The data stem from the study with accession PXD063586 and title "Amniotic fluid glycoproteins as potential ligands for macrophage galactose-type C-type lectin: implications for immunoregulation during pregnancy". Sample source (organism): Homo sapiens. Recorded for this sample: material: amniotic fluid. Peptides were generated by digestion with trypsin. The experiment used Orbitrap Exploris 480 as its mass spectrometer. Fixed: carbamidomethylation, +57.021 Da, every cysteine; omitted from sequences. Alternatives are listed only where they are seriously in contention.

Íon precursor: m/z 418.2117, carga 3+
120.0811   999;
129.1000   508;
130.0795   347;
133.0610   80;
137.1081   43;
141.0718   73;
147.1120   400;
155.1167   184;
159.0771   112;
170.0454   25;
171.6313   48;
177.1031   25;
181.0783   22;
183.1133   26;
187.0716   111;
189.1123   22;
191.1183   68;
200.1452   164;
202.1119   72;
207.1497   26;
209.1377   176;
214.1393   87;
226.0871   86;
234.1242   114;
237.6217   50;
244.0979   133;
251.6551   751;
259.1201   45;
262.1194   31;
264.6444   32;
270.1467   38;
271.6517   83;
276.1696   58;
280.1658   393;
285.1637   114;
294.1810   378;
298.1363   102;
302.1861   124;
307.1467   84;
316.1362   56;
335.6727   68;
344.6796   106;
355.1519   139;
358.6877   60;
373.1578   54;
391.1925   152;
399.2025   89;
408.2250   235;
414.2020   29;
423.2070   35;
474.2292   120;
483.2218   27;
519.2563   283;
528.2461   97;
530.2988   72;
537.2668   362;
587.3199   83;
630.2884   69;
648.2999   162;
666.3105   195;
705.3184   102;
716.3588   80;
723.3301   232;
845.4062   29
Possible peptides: {"(+26)-FKDLGEENFK": "85%"}
Monoisotopic mass: 1251.6136 Da | Share of listed intensity explained: 49% | Bond coverage: 7 of 9 | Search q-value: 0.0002 | Protein: Albumin (ALB, P02768) | Position in protein: 35-44 | Species: Homo sapiens | Residues the ladder does not order: F1-K2, D3-L4
Explained peaks: F immonium = 120.0811; y(1) = 147.1120; internal GE-CO = 159.0771; internal GE = 187.0716; internal NF-CO = 234.1242; internal NF = 262.1194; y(2)-H2O = 276.1696; b(2)-NH3 = 285.1637; y(2) = 294.1810; b(2) = 302.1861; b(6)++ = 358.6877; b(3)-H2O = 399.2025; y(3) = 408.2250; b(7)-H2O++ = 414.2020; b(7)++ = 423.2070; y(4)-H2O = 519.2563; b(4) = 530.2988; y(4) = 537.2668; b(5) = 587.3199; y(5)-H2O = 648.2999; y(5) = 666.3105; y(6)-H2O = 705.3184; b(6) = 716.3588; y(6) = 723.3301; b(7) = 845.4062